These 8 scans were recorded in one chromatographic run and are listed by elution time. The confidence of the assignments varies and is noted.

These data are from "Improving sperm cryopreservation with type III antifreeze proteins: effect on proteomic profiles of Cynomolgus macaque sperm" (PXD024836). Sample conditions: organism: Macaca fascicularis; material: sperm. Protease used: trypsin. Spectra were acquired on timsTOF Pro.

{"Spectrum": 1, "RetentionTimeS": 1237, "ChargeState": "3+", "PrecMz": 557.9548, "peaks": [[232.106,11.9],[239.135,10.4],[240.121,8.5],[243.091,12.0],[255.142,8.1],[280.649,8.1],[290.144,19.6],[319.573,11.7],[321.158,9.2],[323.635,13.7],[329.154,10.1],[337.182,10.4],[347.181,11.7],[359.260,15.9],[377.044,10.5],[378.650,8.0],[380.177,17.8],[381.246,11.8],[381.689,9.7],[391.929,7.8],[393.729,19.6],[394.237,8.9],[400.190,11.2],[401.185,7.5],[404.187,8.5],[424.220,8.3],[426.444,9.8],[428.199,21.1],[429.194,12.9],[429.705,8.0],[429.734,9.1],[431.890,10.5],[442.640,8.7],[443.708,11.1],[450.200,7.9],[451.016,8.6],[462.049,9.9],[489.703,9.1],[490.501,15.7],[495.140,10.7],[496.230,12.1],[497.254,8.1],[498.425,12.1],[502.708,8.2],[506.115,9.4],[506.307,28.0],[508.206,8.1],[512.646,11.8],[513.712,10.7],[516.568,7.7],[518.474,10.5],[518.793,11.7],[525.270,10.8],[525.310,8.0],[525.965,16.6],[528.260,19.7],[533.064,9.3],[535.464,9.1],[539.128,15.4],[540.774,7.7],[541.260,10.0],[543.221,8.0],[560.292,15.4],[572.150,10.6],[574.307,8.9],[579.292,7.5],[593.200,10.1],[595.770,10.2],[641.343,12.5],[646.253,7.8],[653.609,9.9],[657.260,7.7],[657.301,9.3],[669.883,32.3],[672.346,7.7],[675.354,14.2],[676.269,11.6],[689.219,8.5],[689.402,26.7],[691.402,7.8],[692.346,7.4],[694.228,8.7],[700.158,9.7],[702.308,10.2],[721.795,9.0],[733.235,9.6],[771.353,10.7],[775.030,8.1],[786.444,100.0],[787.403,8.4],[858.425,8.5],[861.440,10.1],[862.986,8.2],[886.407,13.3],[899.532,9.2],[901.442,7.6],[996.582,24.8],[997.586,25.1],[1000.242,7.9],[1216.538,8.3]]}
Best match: VHS(ph)SGKPIPAC(cam)VVLK
ID confidence: 30%
Alternatives: VHSS(ph)GKPIPAC(cam)VVLK (prob. 20%)
These differ only in where the modification sits.
Fragment annotation for the first candidate:
786.44: y7
689.40: y6
997.59: y9 M+1
996.58: y9
393.73: y7 2+
359.26: y3
675.35: b7-H3PO4
886.41: b8
676.27: b6
443.71: b8 2+
657.30: b12 2+
899.53: y8
378.65: b7-NH3 2+
450.20: b5-H3PO4

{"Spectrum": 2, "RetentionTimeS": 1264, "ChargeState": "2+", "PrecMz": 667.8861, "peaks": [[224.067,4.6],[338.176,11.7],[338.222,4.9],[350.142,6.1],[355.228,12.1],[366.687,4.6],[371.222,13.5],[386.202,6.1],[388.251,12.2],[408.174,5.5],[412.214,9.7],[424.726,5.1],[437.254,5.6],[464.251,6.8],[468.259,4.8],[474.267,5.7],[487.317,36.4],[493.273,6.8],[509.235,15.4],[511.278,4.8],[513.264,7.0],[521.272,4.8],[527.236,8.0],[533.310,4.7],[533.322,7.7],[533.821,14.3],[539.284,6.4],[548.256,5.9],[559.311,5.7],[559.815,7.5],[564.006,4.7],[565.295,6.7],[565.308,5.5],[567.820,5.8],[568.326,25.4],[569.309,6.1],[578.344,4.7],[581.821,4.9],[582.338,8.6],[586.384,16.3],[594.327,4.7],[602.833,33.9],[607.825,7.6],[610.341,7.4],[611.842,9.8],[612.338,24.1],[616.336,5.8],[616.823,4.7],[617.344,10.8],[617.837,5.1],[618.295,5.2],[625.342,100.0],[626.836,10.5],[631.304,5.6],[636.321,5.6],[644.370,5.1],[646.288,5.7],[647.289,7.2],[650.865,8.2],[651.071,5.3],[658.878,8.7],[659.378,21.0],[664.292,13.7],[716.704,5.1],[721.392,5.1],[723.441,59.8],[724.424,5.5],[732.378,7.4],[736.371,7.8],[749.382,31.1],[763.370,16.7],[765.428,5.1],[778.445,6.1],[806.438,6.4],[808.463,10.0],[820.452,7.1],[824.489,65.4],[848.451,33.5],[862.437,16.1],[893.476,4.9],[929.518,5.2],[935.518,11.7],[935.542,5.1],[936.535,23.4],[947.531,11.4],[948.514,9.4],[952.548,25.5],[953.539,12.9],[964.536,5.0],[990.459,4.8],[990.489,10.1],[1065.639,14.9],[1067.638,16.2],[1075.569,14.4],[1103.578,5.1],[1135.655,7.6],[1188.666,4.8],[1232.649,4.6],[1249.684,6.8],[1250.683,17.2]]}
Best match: LSS(-h2o)LQTHVVQLK
ID confidence: 65%
Alternatives: LS(-h2o)SLQTHVVQLK (prob. 20%)
These differ only in where the modification sits.
Fragment annotation for the first candidate:
824.49: y7
723.44: y6
487.32: y4
602.83: y11-NH3 2+
848.45: b8
749.38: b7
952.55: y8
612.34: b6
659.38: precursor-NH3 2+
586.38: y5
1065.64: y9
1075.57: b10
371.22: y3-NH3
388.25: y3
338.18: internal THV
947.53: b9
412.21: internal S(-h2o)LQT
658.88: precursor-H2O 2+
533.32: y9 2+
559.82: y10-NH3 2+ M+1
732.38: b7-NH3
493.27: b5-H2O
567.82: y10 2+
474.27: b9 2+
559.31: y10-NH3 2+
929.52: b9-H2O
721.39: a7
935.54: y8-NH3
424.73: b8 2+
511.28: b5
1188.67: b11
468.26: y8-NH3 2+
594.33: b6-H2O
366.69: b7-NH3 2+

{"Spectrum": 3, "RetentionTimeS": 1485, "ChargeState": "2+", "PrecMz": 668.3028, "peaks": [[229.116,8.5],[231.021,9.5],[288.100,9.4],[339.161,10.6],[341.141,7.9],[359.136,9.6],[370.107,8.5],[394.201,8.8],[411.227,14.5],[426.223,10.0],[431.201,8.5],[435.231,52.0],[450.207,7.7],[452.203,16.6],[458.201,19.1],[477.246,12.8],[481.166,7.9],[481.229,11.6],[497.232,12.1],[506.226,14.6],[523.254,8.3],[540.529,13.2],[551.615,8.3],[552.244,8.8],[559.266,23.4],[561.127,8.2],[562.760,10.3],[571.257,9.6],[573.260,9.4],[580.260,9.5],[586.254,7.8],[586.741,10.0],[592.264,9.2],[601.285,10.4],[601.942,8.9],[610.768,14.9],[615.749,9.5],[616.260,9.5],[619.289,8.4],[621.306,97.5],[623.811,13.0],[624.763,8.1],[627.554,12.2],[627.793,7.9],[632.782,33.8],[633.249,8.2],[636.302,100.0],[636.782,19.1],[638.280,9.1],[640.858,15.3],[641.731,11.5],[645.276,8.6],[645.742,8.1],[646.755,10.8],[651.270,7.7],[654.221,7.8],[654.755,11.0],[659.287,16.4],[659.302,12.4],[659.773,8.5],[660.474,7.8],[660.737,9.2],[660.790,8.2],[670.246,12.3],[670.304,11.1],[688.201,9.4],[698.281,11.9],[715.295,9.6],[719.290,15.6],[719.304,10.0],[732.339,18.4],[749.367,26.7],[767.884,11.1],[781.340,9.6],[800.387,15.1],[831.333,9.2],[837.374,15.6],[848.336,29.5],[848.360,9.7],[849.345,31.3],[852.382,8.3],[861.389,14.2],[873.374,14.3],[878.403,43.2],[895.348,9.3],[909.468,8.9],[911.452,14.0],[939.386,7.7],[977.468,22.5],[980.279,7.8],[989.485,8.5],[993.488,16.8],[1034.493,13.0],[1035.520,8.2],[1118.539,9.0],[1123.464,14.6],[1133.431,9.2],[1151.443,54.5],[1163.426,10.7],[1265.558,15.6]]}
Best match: AM(ox)T(-h2o)GVEQWPYR
ID confidence: 90%
Fragment annotation:
636.30: precursor-CH4SO 2+
621.31: y4
435.23: y3
878.40: y6
632.78: y10 2+
749.37: y5
559.27: y9 2+
977.47: y7
458.20: b5
732.34: y5-NH3
837.37: b8-CH4SO
861.39: y6-NH3
1034.49: y8
659.30: precursor-H2O 2+
698.28: b7-NH3
715.30: b7
359.14: b4
288.10: internal M(ox)T(-h2o)G
394.20: b5-CH4SO

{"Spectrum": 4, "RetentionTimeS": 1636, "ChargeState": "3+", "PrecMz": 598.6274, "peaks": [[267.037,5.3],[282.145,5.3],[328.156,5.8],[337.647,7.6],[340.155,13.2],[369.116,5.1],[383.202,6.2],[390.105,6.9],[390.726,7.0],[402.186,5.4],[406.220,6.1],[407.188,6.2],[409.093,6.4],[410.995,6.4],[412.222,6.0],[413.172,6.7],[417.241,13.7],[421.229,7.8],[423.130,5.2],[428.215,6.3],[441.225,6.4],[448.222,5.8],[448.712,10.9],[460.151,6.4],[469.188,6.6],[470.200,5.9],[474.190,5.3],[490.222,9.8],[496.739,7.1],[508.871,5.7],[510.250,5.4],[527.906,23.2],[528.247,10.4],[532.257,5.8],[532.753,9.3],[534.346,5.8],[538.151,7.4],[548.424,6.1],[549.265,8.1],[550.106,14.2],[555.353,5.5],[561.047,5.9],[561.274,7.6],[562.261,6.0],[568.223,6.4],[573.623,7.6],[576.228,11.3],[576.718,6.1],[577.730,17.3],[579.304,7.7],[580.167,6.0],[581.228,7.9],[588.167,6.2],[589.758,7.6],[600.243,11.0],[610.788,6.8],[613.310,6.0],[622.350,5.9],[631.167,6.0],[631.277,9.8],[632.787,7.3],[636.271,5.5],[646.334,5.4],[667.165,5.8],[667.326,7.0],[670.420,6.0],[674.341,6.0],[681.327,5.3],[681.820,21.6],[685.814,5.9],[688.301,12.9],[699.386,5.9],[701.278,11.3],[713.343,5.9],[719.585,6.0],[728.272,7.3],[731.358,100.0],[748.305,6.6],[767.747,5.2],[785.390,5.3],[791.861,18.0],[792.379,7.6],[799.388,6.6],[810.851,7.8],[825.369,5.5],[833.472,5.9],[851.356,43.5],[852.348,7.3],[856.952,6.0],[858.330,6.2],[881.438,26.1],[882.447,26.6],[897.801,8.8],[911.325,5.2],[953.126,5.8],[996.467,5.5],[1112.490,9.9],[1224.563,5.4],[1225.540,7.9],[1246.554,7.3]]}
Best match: IVYGHLDD(-h2o)PAGQEIER
ID confidence: 30%
Alternatives: IVYGHLD(-h2o)DPAGQEIER (prob. 10%)
These differ only in where the modification sits.
Fragment annotation for the first candidate:
731.36: y6
882.45: y8-H2O M+1
881.44: y8-H2O
527.91: y14 3+
417.24: y3
490.22: y9-NH3 2+
496.74: b9 2+
441.23: y8-H2O 2+
674.34: y5
713.34: y6-H2O
448.22: b8 2+
532.26: b10 2+
996.47: y9
1224.56: y11
681.33: y12 2+

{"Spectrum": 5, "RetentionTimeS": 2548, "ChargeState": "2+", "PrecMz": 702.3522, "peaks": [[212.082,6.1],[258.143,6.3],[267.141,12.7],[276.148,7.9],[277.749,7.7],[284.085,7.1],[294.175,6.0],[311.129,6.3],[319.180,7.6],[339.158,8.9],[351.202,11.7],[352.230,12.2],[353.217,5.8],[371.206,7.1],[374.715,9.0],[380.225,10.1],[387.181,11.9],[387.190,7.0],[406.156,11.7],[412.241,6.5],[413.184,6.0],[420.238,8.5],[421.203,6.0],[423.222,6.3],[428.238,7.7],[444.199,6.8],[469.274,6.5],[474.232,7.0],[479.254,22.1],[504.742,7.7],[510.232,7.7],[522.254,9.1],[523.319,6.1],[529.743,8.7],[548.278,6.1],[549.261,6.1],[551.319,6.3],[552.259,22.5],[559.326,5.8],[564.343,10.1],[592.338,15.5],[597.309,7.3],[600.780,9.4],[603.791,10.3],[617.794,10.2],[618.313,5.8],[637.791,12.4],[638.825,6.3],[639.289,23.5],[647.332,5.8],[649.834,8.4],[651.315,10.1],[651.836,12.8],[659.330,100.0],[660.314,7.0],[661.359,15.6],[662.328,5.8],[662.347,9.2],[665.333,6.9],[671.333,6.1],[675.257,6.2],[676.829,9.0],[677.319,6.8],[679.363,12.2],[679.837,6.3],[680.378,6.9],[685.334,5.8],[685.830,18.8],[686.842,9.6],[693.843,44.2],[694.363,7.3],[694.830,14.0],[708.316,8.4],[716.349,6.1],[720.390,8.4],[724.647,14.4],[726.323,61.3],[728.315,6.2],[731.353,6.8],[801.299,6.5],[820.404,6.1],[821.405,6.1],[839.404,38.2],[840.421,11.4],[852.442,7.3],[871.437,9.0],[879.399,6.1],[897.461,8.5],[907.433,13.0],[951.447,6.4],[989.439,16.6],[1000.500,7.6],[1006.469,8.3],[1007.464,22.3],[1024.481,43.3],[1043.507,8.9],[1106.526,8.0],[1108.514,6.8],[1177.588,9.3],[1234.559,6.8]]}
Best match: not identified

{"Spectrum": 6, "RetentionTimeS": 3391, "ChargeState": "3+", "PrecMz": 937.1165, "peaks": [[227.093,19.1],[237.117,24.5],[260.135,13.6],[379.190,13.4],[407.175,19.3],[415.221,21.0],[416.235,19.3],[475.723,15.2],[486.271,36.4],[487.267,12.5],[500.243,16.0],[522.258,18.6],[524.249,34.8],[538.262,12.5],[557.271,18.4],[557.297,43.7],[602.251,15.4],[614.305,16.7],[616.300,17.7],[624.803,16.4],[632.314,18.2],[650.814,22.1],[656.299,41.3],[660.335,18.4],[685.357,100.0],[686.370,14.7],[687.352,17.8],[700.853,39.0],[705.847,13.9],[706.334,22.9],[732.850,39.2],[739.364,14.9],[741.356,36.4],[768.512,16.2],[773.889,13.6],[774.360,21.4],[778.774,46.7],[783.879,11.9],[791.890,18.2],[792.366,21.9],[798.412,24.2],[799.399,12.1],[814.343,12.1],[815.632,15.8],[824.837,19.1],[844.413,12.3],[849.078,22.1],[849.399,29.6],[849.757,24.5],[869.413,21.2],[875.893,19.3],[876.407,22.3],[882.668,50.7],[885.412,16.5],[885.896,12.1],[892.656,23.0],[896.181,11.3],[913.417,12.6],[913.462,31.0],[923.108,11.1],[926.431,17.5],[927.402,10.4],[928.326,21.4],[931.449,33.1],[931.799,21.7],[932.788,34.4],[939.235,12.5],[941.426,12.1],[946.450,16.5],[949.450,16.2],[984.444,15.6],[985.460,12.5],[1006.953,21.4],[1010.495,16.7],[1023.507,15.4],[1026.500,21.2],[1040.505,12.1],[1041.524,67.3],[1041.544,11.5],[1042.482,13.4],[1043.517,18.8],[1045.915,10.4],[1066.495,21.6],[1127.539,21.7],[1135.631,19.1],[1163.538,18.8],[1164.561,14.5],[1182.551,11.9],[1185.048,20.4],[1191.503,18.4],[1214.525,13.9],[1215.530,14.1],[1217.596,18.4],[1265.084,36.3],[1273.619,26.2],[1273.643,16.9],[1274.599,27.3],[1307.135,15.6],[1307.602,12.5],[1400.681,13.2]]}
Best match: not identified

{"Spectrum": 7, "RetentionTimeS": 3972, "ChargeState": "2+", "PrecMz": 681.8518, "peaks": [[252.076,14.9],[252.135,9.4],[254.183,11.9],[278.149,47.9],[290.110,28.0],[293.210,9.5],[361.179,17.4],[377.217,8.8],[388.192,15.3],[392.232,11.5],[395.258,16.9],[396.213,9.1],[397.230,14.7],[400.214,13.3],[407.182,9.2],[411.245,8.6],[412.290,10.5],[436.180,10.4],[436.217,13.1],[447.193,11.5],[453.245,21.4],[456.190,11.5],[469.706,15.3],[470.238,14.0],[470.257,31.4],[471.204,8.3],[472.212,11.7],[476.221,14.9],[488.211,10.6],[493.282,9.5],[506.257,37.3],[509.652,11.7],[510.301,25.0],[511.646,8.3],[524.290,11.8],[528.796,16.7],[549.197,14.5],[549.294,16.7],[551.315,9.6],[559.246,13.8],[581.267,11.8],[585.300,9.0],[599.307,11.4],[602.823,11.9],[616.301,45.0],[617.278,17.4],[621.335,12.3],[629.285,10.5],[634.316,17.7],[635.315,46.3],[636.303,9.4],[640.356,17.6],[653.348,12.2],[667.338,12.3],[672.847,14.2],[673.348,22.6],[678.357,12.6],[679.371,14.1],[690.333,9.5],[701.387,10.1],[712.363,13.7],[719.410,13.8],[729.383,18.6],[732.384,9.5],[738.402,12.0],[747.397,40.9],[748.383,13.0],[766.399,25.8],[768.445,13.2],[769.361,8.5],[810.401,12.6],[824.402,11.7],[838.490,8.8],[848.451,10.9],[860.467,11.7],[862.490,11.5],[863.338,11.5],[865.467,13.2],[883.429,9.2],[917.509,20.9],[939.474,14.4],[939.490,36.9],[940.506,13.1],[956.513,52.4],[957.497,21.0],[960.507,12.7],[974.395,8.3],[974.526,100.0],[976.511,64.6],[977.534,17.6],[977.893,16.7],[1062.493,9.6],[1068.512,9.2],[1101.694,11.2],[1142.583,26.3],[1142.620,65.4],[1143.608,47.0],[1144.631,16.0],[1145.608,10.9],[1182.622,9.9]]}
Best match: GYS(-h2o)VGGLLQEVMK
ID confidence: 85%
Fragment annotation:
974.53: y9
1142.62: y11
956.51: y9-H2O
278.15: y2
616.30: b7
747.40: y6
506.26: y4
470.26: internal LQEV
290.11: b3
673.35: precursor-H2O 2+ M+1
957.50: y9-NH3
917.51: y8
729.38: b8
634.32: y5
672.85: precursor-H2O 2+
653.35: y12 2+
488.21: internal QEVM
701.39: a8
1068.51: b11-NH3
377.22: y3

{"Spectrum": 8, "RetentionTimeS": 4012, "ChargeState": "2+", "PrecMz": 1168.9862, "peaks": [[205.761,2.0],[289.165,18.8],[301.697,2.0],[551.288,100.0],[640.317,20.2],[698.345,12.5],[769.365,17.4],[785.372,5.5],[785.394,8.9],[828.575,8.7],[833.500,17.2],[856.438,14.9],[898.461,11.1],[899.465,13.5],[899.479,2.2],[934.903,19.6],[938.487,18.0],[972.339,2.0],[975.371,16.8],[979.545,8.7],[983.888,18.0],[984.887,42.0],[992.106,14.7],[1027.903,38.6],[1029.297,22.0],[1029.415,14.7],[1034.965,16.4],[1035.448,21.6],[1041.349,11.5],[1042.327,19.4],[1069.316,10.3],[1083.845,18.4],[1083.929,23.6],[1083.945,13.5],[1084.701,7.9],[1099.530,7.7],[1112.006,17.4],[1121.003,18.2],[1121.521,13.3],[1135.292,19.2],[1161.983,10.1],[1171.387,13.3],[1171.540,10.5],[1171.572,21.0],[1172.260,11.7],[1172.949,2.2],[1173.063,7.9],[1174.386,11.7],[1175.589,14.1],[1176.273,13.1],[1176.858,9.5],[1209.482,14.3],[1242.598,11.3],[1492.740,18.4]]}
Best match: AVISPDGEC(cam)S(ph)IDDLSFYVNR
ID confidence: 60%
Fragment annotation:
551.29: y4
640.32: b7
934.90: y16-H3PO4 2+
289.17: y2
983.89: y16 2+
769.37: b8
975.37: y16-NH3 2+
1034.97: y18-H3PO4 2+
1209.48: b11
1083.95: y18 2+
698.35: y5
898.46: y7
785.39: y6